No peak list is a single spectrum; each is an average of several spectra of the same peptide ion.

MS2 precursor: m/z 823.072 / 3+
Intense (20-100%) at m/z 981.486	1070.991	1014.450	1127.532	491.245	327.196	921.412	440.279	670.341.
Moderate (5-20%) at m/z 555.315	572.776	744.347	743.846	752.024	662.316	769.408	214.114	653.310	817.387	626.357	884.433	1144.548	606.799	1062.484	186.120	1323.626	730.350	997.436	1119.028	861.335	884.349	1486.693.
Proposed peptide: NVIIWGNHSSSQYPDVN[+0.9840]HATVK (90%)
Formula: C109H163N31O35; Calculated monoisotopic mass: 2466.1928 Da; Explained intensity: 94%; Bond coverage: 10 of 21; From protein: Malate dehydrogenase, cytoplasmic (Q08062); Location: 181-202; Order not fixed by the main ion series: N1-V2, G6-Q12, H18-K22
What each peak is:
a2 186.120
b2 214.114
b3 327.196
b4 440.279
y9++ 491.245
y5 555.315
y10++ 572.776
b5 626.357
y6-NH3 653.310
b12++ 662.316
y6 670.341
b13++ 743.846
b13++ 13C 744.347
y20+++ 752.024
y7 769.408
precursor-NH3+++ 817.387
y8 884.433
y17++ 921.412
y9 981.486
y18++ 1014.450
y19-NH3++ 1062.484
y19++ 1070.991
y20-NH3++ 1119.028
y20++ 1127.532
y10 1144.548
b12 1323.626
b13 1486.693

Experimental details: The sample derives from Zea mays. Note that fragmentation was by CID.